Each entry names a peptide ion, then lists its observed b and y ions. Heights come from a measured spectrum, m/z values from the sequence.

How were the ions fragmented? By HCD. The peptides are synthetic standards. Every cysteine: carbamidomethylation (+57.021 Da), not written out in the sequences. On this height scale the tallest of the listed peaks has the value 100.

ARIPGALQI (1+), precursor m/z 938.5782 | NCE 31
228.146 <34> <b2> / 260.160 <9> <y2> / 341.230 <34> <b3> / 566.341 <11> <b6>
598.356 <100> <y6> / 711.440 <23> <y7> / 807.484 <16> <b8>

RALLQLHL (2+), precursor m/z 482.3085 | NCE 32
132.102 <3> <y1> / 269.161 <46> <y2> / 291.690 <7> <b5^2> / 341.230 <4> <b3>
348.232 <1> <b6^2> / 382.245 <4> <y3> / 416.761 <22> <b7^2> / 454.314 <12> <b4>
510.303 <2> <y4> / 582.372 <50> <b5> / 695.456 <100> <b6> / 807.509 <1> <y7>
832.515 <3> <b7>

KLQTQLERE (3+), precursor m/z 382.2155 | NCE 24
148.060 <4> <y1> / 185.626 <3> <b3^2> / 242.186 <13> <b2> / 273.648 <9> <y4^2>
300.179 <3> <b5^2> / 304.162 <18> <y2> / 337.677 <1> <y5^2> / 370.245 <20> <b3>
388.201 <3> <y6^2> / 433.204 <80> <y3> / 471.293 <14> <b4> / 499.293 <1> <b8^2>
546.288 <100> <y4> / 599.351 <15> <b5> / 674.347 <5> <y5>

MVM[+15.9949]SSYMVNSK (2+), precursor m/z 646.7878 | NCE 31
147.113 <12> <y1> / 231.116 <51> <b2> / 234.145 <17> <y2> / 348.188 <49> <y3>
378.152 <31> <b3> / 447.256 <34> <y4> / 531.733 <16> <y9^2> / 552.216 <1> <b5>
578.297 <31> <y5> / 581.268 <12> <y10^2> / 715.279 <6> <b6> / 741.360 <37> <y6>
828.392 <40> <y7> / 846.319 <2> <b7> / 915.424 <100> <y8> / 1062.459 <81> <y9>
1161.528 <7> <y10>

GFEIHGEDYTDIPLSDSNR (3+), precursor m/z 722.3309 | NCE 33
175.119 <4> <y1> / 205.097 <3> <b2> / 334.140 <3> <b3> / 376.194 <16> <y3>
394.698 <32> <y7^2> / 451.241 <1> <y8^2> / 491.221 <6> <y4> / 578.253 <37> <y5>
584.283 <7> <b5> / 632.759 <2> <b11^2> / 641.304 <2> <b6> / 691.337 <20> <y6>
770.347 <8> <b7> / 788.390 <100> <y7> / 885.374 <10> <b8> / 901.474 <3> <y8>
1016.501 <3> <y9> / 1048.437 <7> <b9> / 1149.485 <1> <b10> / 1264.512 <32> <b11>
1377.596 <5> <b12>

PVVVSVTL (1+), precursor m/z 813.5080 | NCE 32
197.128 <55> <b2> / 233.150 <10> <y2> / 296.197 <100> <b3> / 395.265 <35> <b4>
482.297 <29> <b5> / 581.366 <7> <b6> / 682.413 <4> <b7>